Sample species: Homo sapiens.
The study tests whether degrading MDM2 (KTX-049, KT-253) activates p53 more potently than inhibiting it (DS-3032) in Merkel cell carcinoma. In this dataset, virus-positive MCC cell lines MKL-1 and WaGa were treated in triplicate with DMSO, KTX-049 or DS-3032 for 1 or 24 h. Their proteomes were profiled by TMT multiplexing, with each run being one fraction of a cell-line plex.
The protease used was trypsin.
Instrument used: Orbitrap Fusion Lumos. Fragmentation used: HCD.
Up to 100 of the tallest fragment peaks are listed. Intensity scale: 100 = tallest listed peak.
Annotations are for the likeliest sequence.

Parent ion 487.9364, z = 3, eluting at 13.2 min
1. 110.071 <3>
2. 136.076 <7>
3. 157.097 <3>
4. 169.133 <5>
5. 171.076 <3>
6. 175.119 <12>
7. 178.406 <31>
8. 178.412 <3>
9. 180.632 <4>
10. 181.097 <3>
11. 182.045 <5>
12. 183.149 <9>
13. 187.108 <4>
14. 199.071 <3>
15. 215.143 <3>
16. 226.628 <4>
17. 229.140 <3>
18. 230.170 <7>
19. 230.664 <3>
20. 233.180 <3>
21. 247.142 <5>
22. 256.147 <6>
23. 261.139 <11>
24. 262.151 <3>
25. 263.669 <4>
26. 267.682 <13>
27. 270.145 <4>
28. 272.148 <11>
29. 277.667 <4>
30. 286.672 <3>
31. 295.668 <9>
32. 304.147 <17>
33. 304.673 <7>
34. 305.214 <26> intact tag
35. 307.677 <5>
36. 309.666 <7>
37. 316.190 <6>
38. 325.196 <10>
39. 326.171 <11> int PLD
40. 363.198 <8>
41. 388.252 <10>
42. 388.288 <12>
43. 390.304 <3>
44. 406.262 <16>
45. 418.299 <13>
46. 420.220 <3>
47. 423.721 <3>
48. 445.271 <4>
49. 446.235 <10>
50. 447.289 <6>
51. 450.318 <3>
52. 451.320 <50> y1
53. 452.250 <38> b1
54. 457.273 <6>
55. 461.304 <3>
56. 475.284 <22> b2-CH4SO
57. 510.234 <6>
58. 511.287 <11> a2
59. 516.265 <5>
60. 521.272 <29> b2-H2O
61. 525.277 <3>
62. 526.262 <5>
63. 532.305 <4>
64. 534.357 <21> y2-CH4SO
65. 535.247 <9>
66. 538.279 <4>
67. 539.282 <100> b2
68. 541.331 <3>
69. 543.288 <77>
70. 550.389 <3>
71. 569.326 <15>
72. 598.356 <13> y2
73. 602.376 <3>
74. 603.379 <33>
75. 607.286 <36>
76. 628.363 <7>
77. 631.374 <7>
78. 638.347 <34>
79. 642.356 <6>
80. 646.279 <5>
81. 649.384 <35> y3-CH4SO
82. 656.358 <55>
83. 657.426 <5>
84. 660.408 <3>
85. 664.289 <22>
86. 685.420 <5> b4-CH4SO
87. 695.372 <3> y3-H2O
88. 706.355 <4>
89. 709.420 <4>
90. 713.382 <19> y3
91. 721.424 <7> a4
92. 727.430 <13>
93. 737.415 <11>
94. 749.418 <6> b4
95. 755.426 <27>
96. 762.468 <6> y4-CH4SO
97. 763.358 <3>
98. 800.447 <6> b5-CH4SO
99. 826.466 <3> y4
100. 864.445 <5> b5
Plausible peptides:
  [TMTpro]-M[Oxidation]SPLDM[Oxidation]K[TMTpro] [confident]
PTMs: a TMTpro tag on the N-terminus, oxidation on M1, oxidation on M6 and a TMTpro tag on K7
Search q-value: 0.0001
Protein: Trafficking protein particle complex subunit 1 (TRAPPC1, Q9Y5R8)
Precursor neutral mass: 1460.787 Da
Stretches of unproven order: none